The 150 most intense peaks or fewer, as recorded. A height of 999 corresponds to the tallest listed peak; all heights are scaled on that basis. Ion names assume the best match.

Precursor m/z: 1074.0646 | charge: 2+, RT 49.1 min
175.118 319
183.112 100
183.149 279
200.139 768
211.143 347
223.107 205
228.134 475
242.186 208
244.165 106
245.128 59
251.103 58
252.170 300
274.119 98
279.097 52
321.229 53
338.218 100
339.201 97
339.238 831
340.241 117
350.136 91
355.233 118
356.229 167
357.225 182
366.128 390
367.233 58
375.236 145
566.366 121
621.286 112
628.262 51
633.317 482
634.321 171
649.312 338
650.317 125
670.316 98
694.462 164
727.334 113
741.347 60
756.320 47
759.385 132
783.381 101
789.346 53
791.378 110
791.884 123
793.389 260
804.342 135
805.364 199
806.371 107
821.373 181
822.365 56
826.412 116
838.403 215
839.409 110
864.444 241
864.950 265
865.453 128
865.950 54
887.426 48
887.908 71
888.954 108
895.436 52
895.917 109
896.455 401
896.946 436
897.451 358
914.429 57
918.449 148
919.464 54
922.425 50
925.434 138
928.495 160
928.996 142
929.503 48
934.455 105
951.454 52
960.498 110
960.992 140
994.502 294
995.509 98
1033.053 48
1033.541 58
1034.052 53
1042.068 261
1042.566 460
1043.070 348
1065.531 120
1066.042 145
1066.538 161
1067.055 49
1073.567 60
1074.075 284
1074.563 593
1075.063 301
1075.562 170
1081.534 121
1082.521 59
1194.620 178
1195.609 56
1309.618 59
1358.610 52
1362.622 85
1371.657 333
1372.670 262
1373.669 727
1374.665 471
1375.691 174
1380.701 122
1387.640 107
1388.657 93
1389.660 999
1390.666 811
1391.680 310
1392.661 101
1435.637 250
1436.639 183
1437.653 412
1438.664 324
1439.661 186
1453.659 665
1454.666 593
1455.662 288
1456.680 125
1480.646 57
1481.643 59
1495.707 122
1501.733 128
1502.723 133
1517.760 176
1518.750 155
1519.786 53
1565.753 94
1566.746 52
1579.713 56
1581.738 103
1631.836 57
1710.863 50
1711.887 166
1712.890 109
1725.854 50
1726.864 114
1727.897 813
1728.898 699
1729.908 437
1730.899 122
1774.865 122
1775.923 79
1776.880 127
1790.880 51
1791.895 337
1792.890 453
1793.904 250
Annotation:
mz,ion
175.118,y1
200.139,a2
228.134,b2
338.218,b3-H2O
339.201,b3-NH3
339.238,internal LKP
340.241,internal LKP isotope
355.233,internal IKP(+15.99)
356.229,b3
357.225,y3-H2O
375.236,y3
566.366,b5
633.317,y5
634.321,y5 isotope
694.462,b6
727.334,y12^2
759.385,y13-CH4SO^2
791.378,y13^2
791.884,y13^2 isotope
805.364,y7
806.371,y7 isotope
864.444,y15-CH4SO^2
864.950,y15-CH4SO^2 isotope
865.453,y15-CH4SO^2 2nd isotope
865.950,y15-CH4SO^2 3rd isotope
896.455,y15^2
918.449,y8
928.495,y16-CH4SO^2
928.996,y16-CH4SO^2 isotope
929.503,y16-CH4SO^2 2nd isotope
960.498,y16^2
960.992,y16^2 isotope
1042.068,parent-CH4SO^2
1042.566,parent-CH4SO^2 isotope
1043.070,parent-CH4SO^2 2nd isotope
1065.531,y9
1389.660,y12-CH4SO
1390.666,y12-CH4SO isotope
1391.680,y12-CH4SO 2nd isotope
1435.637,y12-H2O
1436.639,y12-H2O isotope
1453.659,y12
1454.666,y12 isotope
1455.662,y12 2nd isotope
1517.760,y13-CH4SO
1581.738,y13
1727.897,y15-CH4SO
1728.898,y15-CH4SO isotope
1729.908,y15-CH4SO 2nd isotope
1730.899,y15-CH4SO 3rd isotope
1774.865,y15-NH3
1791.895,y15
1792.890,y15 isotope
1793.904,y15 2nd isotope
Putative peptide: NLKPIKP(+15.99)M(+15.99)QFLGDEETVR
Certainty: likely, 75%

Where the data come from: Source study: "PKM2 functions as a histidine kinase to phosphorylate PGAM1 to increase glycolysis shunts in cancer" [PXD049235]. The sample analysed here came from Homo sapiens. Recorded for this sample: strain: A549; material: cells; extract: PGAM1 immunoprecipitate, in-gel digest. Proteolysis was carried out with trypsin. Acquired on Q Exactive HF with HCD.